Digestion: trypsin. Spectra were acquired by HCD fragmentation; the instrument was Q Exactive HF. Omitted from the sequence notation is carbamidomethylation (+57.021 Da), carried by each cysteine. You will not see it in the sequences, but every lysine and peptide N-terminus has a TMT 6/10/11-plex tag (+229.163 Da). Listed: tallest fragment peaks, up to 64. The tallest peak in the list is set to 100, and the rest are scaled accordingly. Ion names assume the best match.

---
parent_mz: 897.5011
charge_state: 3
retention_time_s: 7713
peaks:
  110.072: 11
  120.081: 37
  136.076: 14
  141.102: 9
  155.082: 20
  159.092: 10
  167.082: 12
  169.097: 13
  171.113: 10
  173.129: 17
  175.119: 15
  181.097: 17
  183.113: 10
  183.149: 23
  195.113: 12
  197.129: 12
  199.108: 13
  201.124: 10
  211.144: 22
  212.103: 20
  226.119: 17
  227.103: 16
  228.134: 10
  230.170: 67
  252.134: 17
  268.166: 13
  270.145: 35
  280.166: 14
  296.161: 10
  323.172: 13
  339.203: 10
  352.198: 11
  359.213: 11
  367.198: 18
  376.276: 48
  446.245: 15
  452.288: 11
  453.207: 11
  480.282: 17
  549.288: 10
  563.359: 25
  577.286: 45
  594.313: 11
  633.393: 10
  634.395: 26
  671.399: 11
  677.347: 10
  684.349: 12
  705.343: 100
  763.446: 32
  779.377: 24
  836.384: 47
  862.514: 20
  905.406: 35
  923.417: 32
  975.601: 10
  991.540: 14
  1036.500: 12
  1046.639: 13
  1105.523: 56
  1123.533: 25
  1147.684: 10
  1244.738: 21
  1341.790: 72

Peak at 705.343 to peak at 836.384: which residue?
The gap amounts to 131.041; the matching residue is methionine (M) at residue mass 131.040.

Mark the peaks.
y1: 175.119
y7: 763.446
y8: 862.514
y9: 975.601
y10: 1046.639
y11: 1147.684
y12: 1244.738
y13: 1341.790
y13++: 671.399
b1: 359.213
b2: 446.245
b3: 577.286
b4: 705.343
b5: 836.384
b6: 923.417
b7: 1036.500
b8: 1123.533
b6-H2O: 905.406
b8-H2O: 1105.523
a3: 549.288
a4: 677.347
int. GL: 171.113
int. SL-CO: 173.129
int. PT-H2O: 181.097
int. SL-H2O: 183.113
int. LP-CO: 183.149
int. PP: 195.113
int. PT: 199.108
int. SL: 201.124
int. LP: 211.144
int. PTA-H2O: 252.134
int. PTA: 270.145
int. PPT: 296.161
int. PPTA: 367.198
int. PPTAL: 480.282
imm F: 120.081
whole tag: 230.170

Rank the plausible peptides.
ESMQMSLSLLPPTALVGLITFGR
Estimated confidence: secure, 99%

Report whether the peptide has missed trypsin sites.
No site was missed.

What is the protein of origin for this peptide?
Protein transport protein Sec23A (SEC23A, Q15436), residues 149 to 171.